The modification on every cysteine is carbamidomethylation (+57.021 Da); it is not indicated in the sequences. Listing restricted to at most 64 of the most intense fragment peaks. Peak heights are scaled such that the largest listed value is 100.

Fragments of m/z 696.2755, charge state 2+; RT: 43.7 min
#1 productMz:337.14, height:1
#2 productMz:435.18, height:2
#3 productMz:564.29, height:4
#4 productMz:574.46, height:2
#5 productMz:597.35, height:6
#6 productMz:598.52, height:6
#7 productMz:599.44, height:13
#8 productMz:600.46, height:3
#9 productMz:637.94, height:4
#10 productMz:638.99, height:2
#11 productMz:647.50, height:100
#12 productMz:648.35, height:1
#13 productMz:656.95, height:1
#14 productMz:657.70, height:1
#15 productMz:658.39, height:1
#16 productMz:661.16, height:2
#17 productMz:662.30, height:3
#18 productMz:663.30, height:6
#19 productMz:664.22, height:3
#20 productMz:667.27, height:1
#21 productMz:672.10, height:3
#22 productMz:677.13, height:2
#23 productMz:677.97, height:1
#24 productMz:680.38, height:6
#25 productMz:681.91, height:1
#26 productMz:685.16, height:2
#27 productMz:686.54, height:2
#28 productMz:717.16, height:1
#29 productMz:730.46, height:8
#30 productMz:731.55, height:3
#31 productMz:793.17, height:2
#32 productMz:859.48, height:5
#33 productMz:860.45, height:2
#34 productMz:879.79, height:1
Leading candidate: AS[Phospho]T[Phospho]IEMPQQAR
Est. probability: 90%
Monoisotopic mass: 1390.5353 Da | Mass error: +0.8 ppm | Matched intensity: 72% | Backbone bonds with an ion: 3 of 10 | Source protein: Phospholamban (Pln, P61014) | Taxon: Mus musculus | Order not fixed by the main ion series: A1-I4, P7-R11
Fragment matches: 647.50 -> precursor-H3PO4++, 599.44 -> y5, 730.46 -> y6, 859.48 -> y7, 564.29 -> b5-H3PO4, 600.46 -> y5 isotope, 662.30 -> b5, 731.55 -> y6 isotope, 793.17 -> b6, 435.18 -> b4-H3PO4, 860.45 -> y7 isotope

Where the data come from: Derived from Mus musculus. The protease here was trypsin. These are CID spectra. MS2 resolution: low (0.5 m/z tolerance).